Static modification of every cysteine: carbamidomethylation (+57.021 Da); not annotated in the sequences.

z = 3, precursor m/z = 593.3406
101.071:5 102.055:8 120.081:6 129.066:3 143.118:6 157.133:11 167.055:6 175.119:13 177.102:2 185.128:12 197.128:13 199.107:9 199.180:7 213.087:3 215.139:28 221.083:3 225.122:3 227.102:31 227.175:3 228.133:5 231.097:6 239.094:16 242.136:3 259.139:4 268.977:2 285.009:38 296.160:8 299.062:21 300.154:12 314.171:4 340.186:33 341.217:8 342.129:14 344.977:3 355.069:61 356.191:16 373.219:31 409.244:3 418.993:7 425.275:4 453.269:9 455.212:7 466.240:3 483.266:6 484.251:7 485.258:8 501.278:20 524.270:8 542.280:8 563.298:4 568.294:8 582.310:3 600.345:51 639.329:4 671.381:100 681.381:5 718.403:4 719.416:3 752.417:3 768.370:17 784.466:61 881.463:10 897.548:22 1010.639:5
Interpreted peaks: y(1) at 175.119 | y(3) at 373.219 | y(4) at 501.278 | y(5) at 600.345 | y(6) at 671.381 | y(7) at 784.466 | y(8) at 897.548 | y(9) at 1010.639 | b(3) at 314.171 | b(5) at 542.280 | b(6) at 639.329 | b(7) at 768.370 | b(8) at 881.463 | y(2)-NH3 at 259.139 | y(3)-NH3 at 356.191 | y(4)-H2O at 483.266 | y(4)-NH3 at 484.251 | y(4)-H2O++ at 242.136 | b(2)-H2O at 225.122 | b(3)-H2O at 296.160 | b(4)-H2O at 409.244 | b(5)-H2O at 524.270 | a(1) at 102.055 | a(2) at 215.139 | int(IA-CO) at 157.133 | int(IA) at 185.128 | int(PT) at 199.107 | int(LL-CO) at 199.180 | int(DP) at 213.087 | int(PE) at 227.102 | int(LL) at 227.175 | int(VQ) at 228.133 | int(ALD) at 300.154 | int(PEL) at 340.186 | int(DPE) at 342.129 | int(PELL) at 453.269 | int(LDPE) at 455.212 | immonium Q at 101.071
Putative IDs:
#1 EIALDPELLIAVQPTR (confidence 99%)
PTMs: none; Chemical formula: C80H136N20O25; Theoretical neutral mass: 1776.9985 Da; Precursor error: +0.8 ppm; Explained intensity: 71%; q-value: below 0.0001; Source protein: ABC transporter domain-containing protein (HMPREF9195_00119, A0AA87NUA9); Position in protein: 408-423; Neutral mass: 1777.000 Da

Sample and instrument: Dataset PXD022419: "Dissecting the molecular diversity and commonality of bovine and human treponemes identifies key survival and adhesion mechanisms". Cell pellets lysed in SDS/DTT with heating and sonication, FASP digestion with trypsin, desalted; nanoLC on a 50 cm C18 column with a 90 min gradient; Q Exactive data-dependent top-10 HCD. Sample conditions: material: cell pellet. Protein cleavage by trypsin. Spectra were acquired on Q Exactive.